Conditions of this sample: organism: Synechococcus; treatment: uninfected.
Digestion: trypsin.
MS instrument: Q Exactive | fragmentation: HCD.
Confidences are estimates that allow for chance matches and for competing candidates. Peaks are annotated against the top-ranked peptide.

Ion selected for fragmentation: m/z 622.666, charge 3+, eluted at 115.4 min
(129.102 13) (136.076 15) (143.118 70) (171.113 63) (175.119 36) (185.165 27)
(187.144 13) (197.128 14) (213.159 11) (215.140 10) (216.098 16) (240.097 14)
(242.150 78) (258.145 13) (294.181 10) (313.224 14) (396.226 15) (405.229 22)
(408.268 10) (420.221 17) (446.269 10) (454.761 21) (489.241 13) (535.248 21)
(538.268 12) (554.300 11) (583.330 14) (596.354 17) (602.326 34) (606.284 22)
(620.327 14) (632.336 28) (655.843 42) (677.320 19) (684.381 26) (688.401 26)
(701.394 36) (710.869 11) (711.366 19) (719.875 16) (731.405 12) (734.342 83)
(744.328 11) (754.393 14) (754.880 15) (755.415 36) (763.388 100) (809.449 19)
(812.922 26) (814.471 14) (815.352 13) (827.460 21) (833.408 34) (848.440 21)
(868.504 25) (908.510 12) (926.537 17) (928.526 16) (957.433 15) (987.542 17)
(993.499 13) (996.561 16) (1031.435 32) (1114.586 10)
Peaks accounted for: 143.118 = a2 | 171.113 = b2 | 175.119 = y1 | 216.098 = int SQ | 242.150 = b3 | 258.145 = int AVS | 446.269 = y4 | 554.300 = y10-NH3++ | 583.330 = y5 | 620.327 = y11++ | 655.843 = y12++ | 684.381 = y6 | 710.869 = b14++ | 711.366 = y13-NH3++ | 719.875 = y13++ | 754.880 = y14-NH3++ | 755.415 = y7 | 763.388 = y14++ | 812.922 = y15++ | 848.440 = y16++ | 868.504 = y8 | 996.561 = y9
Proposed sequence: GLAVSQADQQLATHTAVR
Probability correct: 99%
Mods: none; Formula: C78H132N26O27; Monoisotopic mass: 1864.9755 Da; Stretches of unproven order: G1-L2, D8-Q9, T15-V17